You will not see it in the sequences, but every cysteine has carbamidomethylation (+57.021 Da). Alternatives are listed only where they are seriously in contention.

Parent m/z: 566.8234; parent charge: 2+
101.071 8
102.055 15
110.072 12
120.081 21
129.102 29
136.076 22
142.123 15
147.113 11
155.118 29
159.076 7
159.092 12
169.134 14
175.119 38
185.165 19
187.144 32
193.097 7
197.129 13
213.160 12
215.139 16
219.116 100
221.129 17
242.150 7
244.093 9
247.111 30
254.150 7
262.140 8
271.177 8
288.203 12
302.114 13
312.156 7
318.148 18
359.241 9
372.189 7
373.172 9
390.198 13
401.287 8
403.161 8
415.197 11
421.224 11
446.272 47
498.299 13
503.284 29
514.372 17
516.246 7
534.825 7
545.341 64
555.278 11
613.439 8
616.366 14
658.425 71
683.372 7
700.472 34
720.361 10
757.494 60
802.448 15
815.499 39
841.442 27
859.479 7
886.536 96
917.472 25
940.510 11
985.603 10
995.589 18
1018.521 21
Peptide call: M[Oxidation]VADSVLLLR (very strong, 99%)
Mods: oxidation on M1
Bond coverage: 9 of 9
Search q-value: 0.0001
Protein's organism: Mus musculus
Observed mass: 1131.632 Da
Fragment annotation:
* 175.119 = y1
* 288.203 = y2
* 401.287 = y3
* 514.372 = y4
* 613.439 = y5
* 700.472 = y6
* 815.499 = y7
* 886.536 = y8
* 985.603 = y9
* 247.111 = b2
* 318.148 = b3
* 271.177 = y2-17
* 254.150 = b3-64
* 555.278 = b6-64
* 940.510 = b9-18
* 219.116 = a2
* 534.825 = precursor-64^2+
* 373.172 = internal-VADS
Probably co-isolated: ITDWILQDK, charge 2, m/z 566.31; its peaks: y1 147.113, b2 215.139, y2 262.140, y3 390.198, y4 503.284, b4 516.246, y5 616.366, y6 802.448, y7 917.472, y8 1018.521

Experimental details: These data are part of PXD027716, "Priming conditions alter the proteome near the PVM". The analysed material came from Mus musculus. Protease: trypsin. Fragmentation was carried out by HCD, with Q Exactive HF as the instrument.